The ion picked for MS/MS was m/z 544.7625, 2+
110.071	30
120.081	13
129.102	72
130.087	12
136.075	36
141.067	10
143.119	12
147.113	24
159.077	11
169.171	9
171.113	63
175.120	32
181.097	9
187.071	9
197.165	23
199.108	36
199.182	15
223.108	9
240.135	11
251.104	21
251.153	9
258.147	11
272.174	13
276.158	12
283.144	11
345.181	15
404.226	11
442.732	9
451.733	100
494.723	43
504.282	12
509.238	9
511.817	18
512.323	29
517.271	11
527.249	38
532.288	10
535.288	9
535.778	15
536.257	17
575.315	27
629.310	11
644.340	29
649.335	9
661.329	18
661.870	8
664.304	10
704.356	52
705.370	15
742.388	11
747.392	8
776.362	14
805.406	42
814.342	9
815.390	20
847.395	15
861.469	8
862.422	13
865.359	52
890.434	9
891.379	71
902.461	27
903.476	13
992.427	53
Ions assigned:
451.733 y8 2+
704.356 y6
805.406 y7
175.120 y1
575.315 y5
902.461 y8
536.257 precursor-NH3 2+
504.282 y4
159.077 a2
509.238 y9 2+
187.071 b2
442.732 y8-H2O 2+
Call: ADPTEAEISR
Confidence: 0.99
Modifications: none | Chemical formula: C44H73N13O19 | Precursor error: -3.8 ppm | Share of listed intensity explained: 25% | Bond coverage: 7 of 9 | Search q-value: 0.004 | Precursor neutral mass: 1087.510 Da | Order not shown by the fragments: E7-S9

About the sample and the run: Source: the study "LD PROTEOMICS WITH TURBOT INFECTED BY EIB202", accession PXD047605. The sample was taken from Scophthalmus maximus. The sample: material: liver lipid droplets; time: 48 hours post-injection; treatment: PBS injection (control). The peptides come from proteins digested with trypsin. Fragmentation by HCD; spectra measured on Q Exactive HF.